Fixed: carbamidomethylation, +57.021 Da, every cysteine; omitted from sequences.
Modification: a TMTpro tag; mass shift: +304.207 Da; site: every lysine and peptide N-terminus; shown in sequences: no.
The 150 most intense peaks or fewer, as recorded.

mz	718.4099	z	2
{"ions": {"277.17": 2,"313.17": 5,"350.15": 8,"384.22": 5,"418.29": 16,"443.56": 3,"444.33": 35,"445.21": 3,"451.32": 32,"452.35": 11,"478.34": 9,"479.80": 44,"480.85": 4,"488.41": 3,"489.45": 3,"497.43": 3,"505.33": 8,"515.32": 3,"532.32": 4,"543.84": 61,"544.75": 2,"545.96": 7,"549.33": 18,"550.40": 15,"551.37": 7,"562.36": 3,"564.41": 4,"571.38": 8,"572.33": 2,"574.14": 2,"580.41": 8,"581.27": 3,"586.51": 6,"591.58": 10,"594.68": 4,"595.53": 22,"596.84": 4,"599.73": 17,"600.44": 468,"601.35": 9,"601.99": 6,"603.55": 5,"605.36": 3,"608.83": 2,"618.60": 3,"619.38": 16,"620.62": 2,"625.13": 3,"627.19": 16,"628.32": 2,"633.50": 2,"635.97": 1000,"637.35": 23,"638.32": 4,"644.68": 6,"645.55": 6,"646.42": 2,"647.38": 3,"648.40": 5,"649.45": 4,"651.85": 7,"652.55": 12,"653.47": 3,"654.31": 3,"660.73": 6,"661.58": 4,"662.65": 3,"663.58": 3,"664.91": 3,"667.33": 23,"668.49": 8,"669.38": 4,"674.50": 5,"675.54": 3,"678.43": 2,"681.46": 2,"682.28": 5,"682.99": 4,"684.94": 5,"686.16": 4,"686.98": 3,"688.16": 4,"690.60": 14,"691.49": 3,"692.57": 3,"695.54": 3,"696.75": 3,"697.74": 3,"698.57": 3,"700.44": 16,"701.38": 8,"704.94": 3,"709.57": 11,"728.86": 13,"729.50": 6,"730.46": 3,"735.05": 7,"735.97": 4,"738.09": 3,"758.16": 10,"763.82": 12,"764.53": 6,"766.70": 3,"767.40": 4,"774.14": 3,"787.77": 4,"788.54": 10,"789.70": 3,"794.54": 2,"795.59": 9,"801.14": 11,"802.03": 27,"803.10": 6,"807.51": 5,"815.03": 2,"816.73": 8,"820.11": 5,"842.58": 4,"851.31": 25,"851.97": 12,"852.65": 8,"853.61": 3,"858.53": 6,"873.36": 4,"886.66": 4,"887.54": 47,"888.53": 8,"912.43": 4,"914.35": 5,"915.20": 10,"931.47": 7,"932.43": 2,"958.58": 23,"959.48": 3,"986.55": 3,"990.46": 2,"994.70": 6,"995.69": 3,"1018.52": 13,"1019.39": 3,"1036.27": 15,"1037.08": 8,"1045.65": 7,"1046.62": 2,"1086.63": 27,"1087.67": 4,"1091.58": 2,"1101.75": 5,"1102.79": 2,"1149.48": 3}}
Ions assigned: 887.54 is b6 | 958.58 is b7 | 1086.63 is b8 | 888.53 is b6 iso1 | 959.48 is b7 iso1 | 1087.67 is b8 iso1
Proposed peptides: {"LSPDAVAQLAF": "strong, 90%"}
Modifications: only the fixed ones | Formula: C60[13C]7H107N13[15N]2O19 | Error: +0.6 ppm | Explained intensity: 4% | Bond coverage: 3 of 10 | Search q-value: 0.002 | Source protein: Carnitine O-palmitoyltransferase 2, mitochondrial (CPT2, P23786) | Taxon: Homo sapiens | Order not shown by the fragments: L1-V6, L9-F11

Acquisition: Species sampled: Homo sapiens. Digestion protease: trypsin. Instrument: Orbitrap Eclipse, CID. Fragment tolerance: 0.5 m/z.